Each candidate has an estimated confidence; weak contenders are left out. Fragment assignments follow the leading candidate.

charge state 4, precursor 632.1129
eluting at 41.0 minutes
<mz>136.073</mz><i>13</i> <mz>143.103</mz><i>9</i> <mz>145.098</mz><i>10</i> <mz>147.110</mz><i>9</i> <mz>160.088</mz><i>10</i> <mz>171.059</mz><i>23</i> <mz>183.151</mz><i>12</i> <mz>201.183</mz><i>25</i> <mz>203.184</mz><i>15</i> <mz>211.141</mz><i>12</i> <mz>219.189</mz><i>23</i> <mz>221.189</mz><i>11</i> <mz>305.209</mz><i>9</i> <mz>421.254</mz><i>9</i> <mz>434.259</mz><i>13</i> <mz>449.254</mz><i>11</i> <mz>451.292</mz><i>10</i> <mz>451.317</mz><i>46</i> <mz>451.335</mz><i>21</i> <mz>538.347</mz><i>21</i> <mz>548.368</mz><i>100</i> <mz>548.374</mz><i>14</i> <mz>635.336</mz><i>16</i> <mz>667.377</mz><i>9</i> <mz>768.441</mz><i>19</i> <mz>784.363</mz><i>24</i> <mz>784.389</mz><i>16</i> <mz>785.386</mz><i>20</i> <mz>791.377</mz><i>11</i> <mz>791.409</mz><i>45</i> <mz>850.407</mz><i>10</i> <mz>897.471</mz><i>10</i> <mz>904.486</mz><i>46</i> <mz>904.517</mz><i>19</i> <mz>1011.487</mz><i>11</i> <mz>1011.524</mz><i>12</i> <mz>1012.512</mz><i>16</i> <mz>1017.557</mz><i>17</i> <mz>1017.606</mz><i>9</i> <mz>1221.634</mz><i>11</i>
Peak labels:
136.073 → imm. Y
451.317 → y1
548.374 → y2
784.389 → b5
897.471 → b6
1011.487 → b8
1221.634 → b10
Top hit: [iTRAQ8plex]-GSYGDLGGPIITTQVTIPK[iTRAQ8plex] - strong
Elemental formula: C100[13C]14H189N27[15N]2O34; Calculated monoisotopic mass: 2524.4362 Da; Share of listed intensity explained: 16%; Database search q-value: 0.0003; Organism: Mus musculus; Measured neutral mass: 2524.422 Da

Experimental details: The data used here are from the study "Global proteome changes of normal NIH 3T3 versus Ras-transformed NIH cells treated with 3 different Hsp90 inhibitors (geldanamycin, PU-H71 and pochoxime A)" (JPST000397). Sample species: Mus musculus. Recorded for this sample: material: cultured fibroblast cells; time: 24 h treatment; medium: DMEM with 10% fetal bovine serum; mixed in run: normal NIH-3T3 and Ras-transformed NIH-3T3 cells treated with vehicle (DMSO), geldanamycin, PU-H71 or pochoxime A. Cleavage enzyme: trypsin. Instrument = TripleTOF 5600.